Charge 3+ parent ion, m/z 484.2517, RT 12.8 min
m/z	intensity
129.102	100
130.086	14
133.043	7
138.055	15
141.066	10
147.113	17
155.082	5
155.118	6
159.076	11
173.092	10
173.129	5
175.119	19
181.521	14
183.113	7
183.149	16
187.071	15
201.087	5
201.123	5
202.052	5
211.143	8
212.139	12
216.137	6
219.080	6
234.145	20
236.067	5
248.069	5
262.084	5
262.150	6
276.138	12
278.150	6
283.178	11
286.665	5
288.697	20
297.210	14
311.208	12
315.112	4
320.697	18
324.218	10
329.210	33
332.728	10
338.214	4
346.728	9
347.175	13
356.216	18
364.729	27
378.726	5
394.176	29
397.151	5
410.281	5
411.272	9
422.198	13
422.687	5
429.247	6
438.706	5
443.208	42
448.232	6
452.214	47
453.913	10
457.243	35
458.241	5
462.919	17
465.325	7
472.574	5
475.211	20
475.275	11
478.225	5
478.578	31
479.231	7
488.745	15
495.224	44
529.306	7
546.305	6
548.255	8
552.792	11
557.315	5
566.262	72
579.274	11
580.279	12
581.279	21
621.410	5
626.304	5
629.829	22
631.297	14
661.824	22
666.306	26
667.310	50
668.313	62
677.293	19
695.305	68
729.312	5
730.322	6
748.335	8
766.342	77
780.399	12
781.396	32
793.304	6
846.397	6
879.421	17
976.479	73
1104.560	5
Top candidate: KAM[Oxidation]KPLAEATC[Carbamidomethyl]SK
ID confidence: 0.99
Elemental formula: C60H107N17O20S2 | Theoretical neutral mass: 1449.7320 Da | Explained intensity: 47% | Backbone bonds with an ion: 12 of 12 | Protein match: AB hydrolase-1 domain-containing protein (KIW84_052192, A0A9D4WPN5) | Location: 140-152 | Observed mass: 1449.733 Da | Order taken from the database: none
Fragment annotation:
129.102,y1-18
130.086,y1-17
133.043,imm C(cam)
147.113,y1
183.113,b2-17
216.137,y2-18
234.145,y2
278.150,b5-17^2+
283.178,b3-64
286.665,b5^2+
347.175,b3
378.726,b7^2+
394.176,y3
411.272,b4-64
458.241,b4-17
462.919,parent-64^3+
475.275,b4
478.578,parent-17^3+
488.745,y9^2+
495.224,y4
548.255,y5-18
552.792,y10^2+
566.262,y5
621.410,b6-64
626.304,y11^2+
629.829,y12-64^2+
661.824,y12^2+
677.293,y6-18
695.305,y6
748.335,y7-18
766.342,y7
879.421,y8
976.479,y9

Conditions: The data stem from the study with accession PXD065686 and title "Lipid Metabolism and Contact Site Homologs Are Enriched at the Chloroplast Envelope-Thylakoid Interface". Taxonomy: Lathyrus oleraceus. Sample conditions: material: chloroplast membrane fraction; extract: sucrose gradient membrane fraction, in-gel tryptic digest. The proteins had been digested by trypsin. Note that the instrument was Orbitrap Eclipse.